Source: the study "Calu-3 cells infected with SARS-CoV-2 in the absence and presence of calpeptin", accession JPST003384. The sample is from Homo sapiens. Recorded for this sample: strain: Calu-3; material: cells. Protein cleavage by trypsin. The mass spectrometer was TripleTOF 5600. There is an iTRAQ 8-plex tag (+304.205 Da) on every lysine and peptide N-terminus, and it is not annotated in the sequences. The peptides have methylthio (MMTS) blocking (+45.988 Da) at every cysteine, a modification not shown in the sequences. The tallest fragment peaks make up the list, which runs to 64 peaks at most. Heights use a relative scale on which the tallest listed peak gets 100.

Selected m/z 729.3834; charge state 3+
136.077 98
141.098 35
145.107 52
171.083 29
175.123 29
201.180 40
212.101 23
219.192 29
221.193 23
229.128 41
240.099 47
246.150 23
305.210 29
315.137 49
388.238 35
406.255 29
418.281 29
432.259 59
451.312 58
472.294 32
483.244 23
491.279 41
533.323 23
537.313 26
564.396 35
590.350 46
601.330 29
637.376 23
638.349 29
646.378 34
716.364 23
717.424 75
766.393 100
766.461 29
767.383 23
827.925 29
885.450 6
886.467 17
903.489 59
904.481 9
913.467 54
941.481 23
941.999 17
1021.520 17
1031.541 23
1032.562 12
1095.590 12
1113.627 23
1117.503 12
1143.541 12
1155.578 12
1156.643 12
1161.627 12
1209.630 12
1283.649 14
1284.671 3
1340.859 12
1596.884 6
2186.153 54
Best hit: TMTQFLEQGEATLSVAR [confident, 99%]
Mods: only the fixed ones; Theoretical neutral mass: 2185.1356 Da; Precursor error: -3.3 ppm; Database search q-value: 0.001
Fragment ions: y2-NH3 at 229.128; y2 at 246.150; intact tag at 305.210; b1 at 406.255; y4 at 432.259; b3 at 638.349; y6 at 646.378; y7 at 717.424; b4 at 766.393; y9-NH3 at 886.467; y9 at 903.489; b5 at 913.467; y10 at 1031.541; y11-NH3 at 1143.541; b7 at 1155.578; b8 at 1283.649